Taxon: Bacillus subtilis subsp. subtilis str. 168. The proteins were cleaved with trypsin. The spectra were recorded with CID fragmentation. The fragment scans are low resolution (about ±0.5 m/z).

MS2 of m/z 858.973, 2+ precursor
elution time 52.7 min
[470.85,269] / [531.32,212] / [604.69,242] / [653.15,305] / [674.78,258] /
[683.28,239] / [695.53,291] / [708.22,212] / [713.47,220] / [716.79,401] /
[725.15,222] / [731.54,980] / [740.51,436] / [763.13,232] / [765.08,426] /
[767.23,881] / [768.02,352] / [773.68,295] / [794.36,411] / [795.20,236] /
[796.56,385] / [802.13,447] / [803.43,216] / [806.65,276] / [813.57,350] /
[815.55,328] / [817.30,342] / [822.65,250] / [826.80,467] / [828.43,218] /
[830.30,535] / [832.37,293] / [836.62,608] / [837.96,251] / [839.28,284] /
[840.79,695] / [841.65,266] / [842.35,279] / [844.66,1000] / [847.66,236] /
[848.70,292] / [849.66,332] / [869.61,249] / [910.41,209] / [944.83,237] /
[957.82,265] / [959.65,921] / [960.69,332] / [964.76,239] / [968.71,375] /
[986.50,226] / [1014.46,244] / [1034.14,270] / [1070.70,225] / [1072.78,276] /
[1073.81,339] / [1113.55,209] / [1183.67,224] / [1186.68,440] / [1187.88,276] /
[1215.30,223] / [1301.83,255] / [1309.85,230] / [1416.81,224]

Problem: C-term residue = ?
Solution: K = lysine.

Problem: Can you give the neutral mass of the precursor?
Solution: Neutral mass: 1715.931 Da; formula: (m/z − 1.00728) × 2.

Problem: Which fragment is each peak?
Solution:
y7: 731.54
y8 +L: 844.66
y9 +D: 959.65
y10 +L: 1072.78
y11 +N: 1186.68
y12 +D: 1301.83
y14 2+ +LN: 765.08
y15 2+ +T: 815.55
b5: 531.32
b9: 986.50
y7-H2O: 713.47
b7-H2O: 740.51
b11-NH3: 1113.55
y9 iso1: 960.69
y11 iso1: 1187.88

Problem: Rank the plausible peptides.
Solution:
  STLNDNLDLGSLTIIK 0.99

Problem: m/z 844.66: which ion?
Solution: Peak m/z 844.66 -> y8: the last 8 residues (LGSLTIIK), charge 1+.

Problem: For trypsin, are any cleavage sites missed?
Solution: None were missed.